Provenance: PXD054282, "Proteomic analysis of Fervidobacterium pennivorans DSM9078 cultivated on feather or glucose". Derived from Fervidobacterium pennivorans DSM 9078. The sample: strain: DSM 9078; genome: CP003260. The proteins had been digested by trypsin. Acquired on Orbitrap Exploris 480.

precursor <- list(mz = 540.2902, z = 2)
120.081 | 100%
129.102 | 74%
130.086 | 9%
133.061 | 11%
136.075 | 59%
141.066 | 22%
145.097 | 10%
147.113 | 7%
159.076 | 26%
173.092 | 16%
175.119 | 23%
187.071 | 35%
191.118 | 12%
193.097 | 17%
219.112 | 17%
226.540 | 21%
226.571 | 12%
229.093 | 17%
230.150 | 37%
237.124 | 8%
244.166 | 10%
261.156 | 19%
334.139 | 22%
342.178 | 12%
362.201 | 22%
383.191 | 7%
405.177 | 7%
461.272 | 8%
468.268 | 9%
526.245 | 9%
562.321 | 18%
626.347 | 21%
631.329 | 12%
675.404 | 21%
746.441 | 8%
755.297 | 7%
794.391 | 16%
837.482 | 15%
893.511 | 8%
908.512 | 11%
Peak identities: 133.061: y1; 261.156: y2; 362.201: y3; 461.272: y4; 562.321: y5; 675.404: y6; 746.441: y7; 893.511: y8; 187.071: b2; 334.139: b3; 405.177: b4; 159.076: a2; 120.081: F immonium
Peptide: GEFALTVTKN
Reliability: almost certain, 99%
Mods: none | Molecular formula: C48H78N12O16 | Theoretical neutral mass: 1078.5659 Da | Error: -0.0 ppm | Share of listed intensity explained: 38% | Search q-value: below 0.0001 | Protein: Nucleoside diphosphate kinase (ndk, H9UCK0) | Taxon: Fervidobacterium pennivorans | Measured neutral mass: 1078.566 Da | Peptide ends: one end was not made by the enzyme | Order taken from the database: G1-E2